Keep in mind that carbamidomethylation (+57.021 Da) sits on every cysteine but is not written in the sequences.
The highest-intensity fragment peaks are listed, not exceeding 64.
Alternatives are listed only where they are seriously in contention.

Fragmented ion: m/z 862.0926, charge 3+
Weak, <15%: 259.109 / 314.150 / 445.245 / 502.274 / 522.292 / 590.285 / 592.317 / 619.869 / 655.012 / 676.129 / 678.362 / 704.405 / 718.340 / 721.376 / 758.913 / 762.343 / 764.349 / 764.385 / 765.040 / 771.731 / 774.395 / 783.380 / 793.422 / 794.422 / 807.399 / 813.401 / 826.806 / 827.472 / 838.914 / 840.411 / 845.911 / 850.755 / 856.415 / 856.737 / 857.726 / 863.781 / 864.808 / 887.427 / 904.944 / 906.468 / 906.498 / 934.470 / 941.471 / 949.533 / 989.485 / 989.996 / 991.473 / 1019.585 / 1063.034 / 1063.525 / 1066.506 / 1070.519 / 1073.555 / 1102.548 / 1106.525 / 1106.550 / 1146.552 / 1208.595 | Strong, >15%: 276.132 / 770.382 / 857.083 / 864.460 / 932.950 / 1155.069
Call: FQPSFLGMEVAGIHETTFNSIMK
Estimated confidence: probable, 90%
Also possible: none
Formula: C117H178N28O34S2
Calculated monoisotopic mass: 2583.2502 Da
Error: +2.2 ppm
Backbone bonds with an ion: 10 of 22
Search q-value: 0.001
Peptide ends: one end was not made by the enzyme
Stretches of unproven order: F1-Q2, G7-M8, V10-H14, T16-F18, N19-K23
Peak annotations: 259.109 b2-NH3 | 276.132 b2 | 445.245 internal-PSFL | 592.317 y5 | 721.376 y6-H2O | 770.382 y21+++ | 774.395 y14++ | 813.401 b15-H2O++ | 838.914 y15++ | 856.415 prec-NH3+++ | 932.950 y17++ | 941.471 y8 | 989.485 y18++ | 1063.034 y19++ | 1070.519 y9 | 1106.550 y20++ | 1146.552 y21-NH3++ | 1155.069 y21++

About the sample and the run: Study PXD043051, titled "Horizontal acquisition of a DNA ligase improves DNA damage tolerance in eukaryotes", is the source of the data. Species: Adineta vaga. Digestion enzyme: trypsin. MS instrument: timsTOF Pro.